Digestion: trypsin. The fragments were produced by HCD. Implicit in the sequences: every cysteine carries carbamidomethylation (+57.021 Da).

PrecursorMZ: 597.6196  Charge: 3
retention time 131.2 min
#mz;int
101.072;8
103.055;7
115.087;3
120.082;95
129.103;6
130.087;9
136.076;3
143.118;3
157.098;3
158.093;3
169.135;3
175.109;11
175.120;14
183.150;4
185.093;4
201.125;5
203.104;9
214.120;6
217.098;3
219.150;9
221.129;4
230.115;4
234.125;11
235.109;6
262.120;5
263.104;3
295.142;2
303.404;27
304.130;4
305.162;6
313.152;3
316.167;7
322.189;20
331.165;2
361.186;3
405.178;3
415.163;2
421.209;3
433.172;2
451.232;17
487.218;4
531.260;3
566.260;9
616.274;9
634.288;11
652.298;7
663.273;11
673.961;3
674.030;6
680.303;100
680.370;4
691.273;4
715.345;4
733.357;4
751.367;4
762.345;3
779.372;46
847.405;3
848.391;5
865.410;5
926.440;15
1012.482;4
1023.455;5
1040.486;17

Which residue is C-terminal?
Arginine, written R.

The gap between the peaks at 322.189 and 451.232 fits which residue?
The separation is 129.043, consistent with glutamate (E) at residue mass 129.043.

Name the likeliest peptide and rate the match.
1. TTQSSFVNFVNDEFR	99%

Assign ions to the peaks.
immonium Q (101.07); immonium F (120.08); y1-17 (158.09); a2 (175.11); y1 (175.12); b2-18 (185.09); b2 (203.10); internal VN (214.12); internal SF-18 (217.10); internal TQ (230.12); internal NF-28 (234.13); internal SF (235.11); internal NF (262.12); y2-17 (305.16); b3-18 (313.15); y2 (322.19); b3 (331.17); internal SSFV (421.21); y3 (451.23); b5-18 (487.22); y4 (566.26); b6-18 (634.29); b6 (652.30); y5-17 (663.27); y5 (680.30); b7-18 (733.36); b7 (751.37); y6-17 (762.35); y6 (779.37); b8-18 (847.41); b8-17 (848.39); b8 (865.41); y7 (926.44); b9 (1012.48); y8-17 (1023.46); y8 (1040.49)

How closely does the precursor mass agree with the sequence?
The computed m/z is 597.6163; the error is therefore +5.5 ppm.

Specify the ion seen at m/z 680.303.
The signal at m/z 680.303 is annotated y5: the last 5 residues (NDEFR), charge 1+.

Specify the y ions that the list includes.
y1, y2, y3, y4, y5, y6, y7 and y8.